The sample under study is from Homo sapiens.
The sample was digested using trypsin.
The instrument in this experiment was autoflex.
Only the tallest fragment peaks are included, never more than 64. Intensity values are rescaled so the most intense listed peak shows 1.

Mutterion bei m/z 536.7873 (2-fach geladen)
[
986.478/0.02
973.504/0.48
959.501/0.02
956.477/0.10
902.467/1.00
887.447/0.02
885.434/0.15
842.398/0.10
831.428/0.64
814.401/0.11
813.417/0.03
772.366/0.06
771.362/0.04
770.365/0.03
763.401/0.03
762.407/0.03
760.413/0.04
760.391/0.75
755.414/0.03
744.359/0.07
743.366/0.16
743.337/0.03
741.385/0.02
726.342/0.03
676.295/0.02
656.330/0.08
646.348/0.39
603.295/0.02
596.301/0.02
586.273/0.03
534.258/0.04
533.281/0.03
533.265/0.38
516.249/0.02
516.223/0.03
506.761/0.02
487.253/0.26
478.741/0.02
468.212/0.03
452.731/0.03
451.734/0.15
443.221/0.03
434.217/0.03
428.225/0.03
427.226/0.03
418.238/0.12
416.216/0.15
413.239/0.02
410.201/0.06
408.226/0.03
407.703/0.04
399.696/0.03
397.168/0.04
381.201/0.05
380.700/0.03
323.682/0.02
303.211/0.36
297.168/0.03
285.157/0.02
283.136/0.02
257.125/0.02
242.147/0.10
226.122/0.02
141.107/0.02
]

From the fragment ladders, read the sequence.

Converting the precursor at m/z 536.7873 (2+) to neutral mass gives 1071.560 Da.

The y series goes from the C-terminus, and its starting value is water plus a proton (19.018):
y2 303.211: +284.193 = a gap that fits K + R (order open)
y3 418.238: +115.027 = D
y4 533.265: +115.027 = D
y5 646.348: +113.083 = L/I
y6 760.391: +114.043 = N
y7 831.428: +71.037 = A
y8 902.467: +71.039 = A
y9 973.504: +71.037 = A
Delta (MH+ - last y): 99.06 = V

Reading from the N-terminal end, the b series starts at a proton (1.007):
b ion 242.147: +241.140 = a gap that fits L/I + Q (order open)
b ion 427.226: +185.079 = a gap that fits A + N, or G + Q (order open)
b ion 770.365: +343.139 = unidentified residues
Final b -> MH+ less water: 284.19 = a gap that fits K + R (order open)

Partial sequence: VAAANLDD<gap 284.193>. L = Leu or Ile.

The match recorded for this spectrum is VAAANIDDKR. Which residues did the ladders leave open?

KR accounts for the 284.193 gap (calc. 284.196).
The peptide's calculated mass is 1071.567 Da.

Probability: 99%
Assignments:
242.15,b3
257.13,AAN internal
303.21,y2
323.68,y5^2
380.70,y6^2
407.70,y7-NH3^2
410.20,b5-NH3
416.22,y7^2
418.24,y3
427.23,b5
443.22,y8-NH3^2
451.73,y8^2
478.74,y9-NH3^2
487.25,y9^2
533.27,y4
646.35,y5
743.37,y6-NH3
760.39,y6
770.37,b8
813.42,y7-H2O
814.40,y7-NH3
831.43,y7
885.43,y8-NH3
902.47,y8
956.48,y9-NH3
973.50,y9